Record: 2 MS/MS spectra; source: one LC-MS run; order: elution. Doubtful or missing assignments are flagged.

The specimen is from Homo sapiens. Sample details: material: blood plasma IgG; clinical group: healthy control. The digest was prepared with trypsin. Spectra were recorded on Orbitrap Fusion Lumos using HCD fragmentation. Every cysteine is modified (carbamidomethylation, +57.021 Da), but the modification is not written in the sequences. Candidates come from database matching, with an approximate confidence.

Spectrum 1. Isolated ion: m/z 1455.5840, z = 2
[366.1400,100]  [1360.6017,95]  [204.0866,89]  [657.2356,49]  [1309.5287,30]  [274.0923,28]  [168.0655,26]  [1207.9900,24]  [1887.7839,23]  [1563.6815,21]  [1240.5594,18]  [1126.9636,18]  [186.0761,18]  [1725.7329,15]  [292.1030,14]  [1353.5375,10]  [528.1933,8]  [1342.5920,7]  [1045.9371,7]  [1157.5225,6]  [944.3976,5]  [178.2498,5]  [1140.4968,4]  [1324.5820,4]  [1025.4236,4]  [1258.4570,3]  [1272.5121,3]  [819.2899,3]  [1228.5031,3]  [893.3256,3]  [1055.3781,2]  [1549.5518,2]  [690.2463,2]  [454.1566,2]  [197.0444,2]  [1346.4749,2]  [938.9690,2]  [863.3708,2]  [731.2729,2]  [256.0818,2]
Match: unidentified

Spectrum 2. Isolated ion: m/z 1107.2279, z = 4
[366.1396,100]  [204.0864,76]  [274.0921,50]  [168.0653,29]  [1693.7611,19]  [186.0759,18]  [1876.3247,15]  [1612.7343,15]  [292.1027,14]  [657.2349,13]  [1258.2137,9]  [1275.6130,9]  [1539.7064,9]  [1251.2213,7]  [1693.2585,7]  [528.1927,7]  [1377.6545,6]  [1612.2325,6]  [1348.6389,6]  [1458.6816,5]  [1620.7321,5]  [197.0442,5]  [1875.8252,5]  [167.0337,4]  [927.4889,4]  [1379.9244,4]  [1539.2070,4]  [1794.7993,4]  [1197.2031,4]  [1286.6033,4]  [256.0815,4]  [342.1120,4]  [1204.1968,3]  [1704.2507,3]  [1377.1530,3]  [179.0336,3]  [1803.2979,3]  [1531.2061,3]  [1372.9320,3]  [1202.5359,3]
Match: not identified